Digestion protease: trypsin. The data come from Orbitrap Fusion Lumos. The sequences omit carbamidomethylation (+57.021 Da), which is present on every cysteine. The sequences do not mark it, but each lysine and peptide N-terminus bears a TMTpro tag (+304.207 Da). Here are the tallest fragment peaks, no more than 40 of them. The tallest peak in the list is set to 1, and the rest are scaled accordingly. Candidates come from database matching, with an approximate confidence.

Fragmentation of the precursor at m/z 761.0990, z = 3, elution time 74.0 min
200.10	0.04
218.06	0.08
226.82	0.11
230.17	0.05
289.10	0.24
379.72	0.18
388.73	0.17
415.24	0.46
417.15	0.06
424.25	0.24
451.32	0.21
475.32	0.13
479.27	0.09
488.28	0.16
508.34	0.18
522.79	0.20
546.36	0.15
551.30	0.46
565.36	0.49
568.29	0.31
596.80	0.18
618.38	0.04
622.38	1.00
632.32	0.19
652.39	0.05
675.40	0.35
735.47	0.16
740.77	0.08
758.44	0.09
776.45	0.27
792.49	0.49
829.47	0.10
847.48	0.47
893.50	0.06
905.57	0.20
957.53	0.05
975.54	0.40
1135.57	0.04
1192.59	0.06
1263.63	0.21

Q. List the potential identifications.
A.
1. GIAETAQCGAILGIGGGK: confident

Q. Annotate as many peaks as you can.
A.
int(AQ)	200.10
int(CG)	218.06
int(QC)	289.10
int(AQCG)	417.15
y1	451.32
b2	475.32
y2	508.34
b3	546.36
y3	565.36
y4	622.38
b4	675.40
y5	735.47
b5-H2O	758.44
b5	776.45
y6	792.49
b6-H2O	829.47
b6	847.48
y7	905.57
b7-H2O	957.53
b7	975.54
b8	1135.57
b9	1192.59
b10	1263.63

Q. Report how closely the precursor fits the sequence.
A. Theoretical m/z = 761.0992, thus error = -0.2 ppm.

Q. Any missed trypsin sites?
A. Missed cleavages: none.